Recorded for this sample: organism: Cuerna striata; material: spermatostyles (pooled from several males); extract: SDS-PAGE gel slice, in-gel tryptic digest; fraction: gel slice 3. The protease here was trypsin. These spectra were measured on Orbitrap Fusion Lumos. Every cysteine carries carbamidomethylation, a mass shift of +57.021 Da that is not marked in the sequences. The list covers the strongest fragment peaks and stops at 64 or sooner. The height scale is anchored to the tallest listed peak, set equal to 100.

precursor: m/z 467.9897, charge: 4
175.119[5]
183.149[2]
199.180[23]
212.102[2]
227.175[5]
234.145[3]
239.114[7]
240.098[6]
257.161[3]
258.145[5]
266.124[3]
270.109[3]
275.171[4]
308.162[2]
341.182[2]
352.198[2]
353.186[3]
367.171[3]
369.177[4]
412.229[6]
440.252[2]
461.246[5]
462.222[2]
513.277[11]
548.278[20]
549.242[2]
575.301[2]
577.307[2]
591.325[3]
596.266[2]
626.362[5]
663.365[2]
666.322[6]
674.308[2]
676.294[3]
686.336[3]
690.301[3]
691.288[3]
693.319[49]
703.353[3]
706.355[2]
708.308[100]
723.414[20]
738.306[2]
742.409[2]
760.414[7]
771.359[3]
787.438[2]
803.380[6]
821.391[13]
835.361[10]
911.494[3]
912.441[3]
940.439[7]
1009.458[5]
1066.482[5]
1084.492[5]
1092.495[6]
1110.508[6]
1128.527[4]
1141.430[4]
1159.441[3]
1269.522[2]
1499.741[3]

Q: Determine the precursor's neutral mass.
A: It comes to 1867.930 Da, via (m/z − 1.00728) × 4.

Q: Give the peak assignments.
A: y2 +QK 275.171, y3 +H 412.229, y4 +T 513.277, y5 +L 626.362, y6 +P 723.414, y8 +ST 911.494, y13 1499.741, b7 821.391, y2-H2O 257.161, y2-NH3 258.145, b2-H2O 239.114, b2-NH3 240.098, b3-H2O 352.198, b3-NH3 353.186, b6-H2O 666.322, b7-H2O 803.380, b8-H2O 940.439, b10-H2O 1128.527, int. THQ 367.171, int. PLTHQ 577.307

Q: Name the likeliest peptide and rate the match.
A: QQLAQDHHSTPLTHQK
Estimated confidence: 99%

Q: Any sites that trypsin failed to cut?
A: None present.

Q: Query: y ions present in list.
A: y2, y3, y4, y5, y6, y8 and y13.

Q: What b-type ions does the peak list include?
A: b7.

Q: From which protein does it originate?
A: Uncharacterized protein (g.29255, A0A1B6FNW6, Cuerna arida), residues 722 to 737.